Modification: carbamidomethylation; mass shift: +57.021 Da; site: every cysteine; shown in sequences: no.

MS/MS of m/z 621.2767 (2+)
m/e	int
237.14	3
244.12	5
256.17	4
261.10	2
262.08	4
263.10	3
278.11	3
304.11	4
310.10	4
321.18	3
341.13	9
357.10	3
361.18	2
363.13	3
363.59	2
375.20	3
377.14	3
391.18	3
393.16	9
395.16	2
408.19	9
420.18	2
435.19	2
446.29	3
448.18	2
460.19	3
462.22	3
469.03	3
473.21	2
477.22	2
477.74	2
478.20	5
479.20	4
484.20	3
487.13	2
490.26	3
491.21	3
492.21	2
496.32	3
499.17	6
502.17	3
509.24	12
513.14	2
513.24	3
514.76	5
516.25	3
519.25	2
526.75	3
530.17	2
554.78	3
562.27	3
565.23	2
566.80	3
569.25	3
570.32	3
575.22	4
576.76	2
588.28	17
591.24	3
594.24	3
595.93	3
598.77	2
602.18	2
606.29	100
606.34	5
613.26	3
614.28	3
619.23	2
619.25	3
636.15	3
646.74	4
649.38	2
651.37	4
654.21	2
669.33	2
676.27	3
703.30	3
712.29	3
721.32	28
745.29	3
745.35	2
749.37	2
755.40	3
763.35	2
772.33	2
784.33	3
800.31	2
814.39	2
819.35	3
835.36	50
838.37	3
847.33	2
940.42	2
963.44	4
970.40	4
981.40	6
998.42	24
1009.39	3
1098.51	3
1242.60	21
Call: SGVYNDPTCTK (0.99)
Elemental formula: C51H80N14O20S
Calculated monoisotopic mass: 1240.5394 Da
Precursor mass error: -0.4 ppm
Explained intensity: 50%
Bond coverage: 6 of 10
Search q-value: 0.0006
Precursor neutral mass: 1240.539 Da
Peak annotations:
262.08,int TC
278.11,int YN
363.13,int TCT
408.19,y_3
460.19,int PTCT
492.21,y_4-NH3
509.24,y_4
569.25,y_10-NH3(2+)
588.28,y_5-H2O
606.29,y_5
619.23,b_6-NH3
703.30,y_6-H2O
721.32,y_6
835.36,y_7
981.40,y_8-NH3
998.42,y_8

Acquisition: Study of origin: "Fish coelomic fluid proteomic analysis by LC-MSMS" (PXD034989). Protease for the digest: trypsin. Spectra were acquired on timsTOF Pro.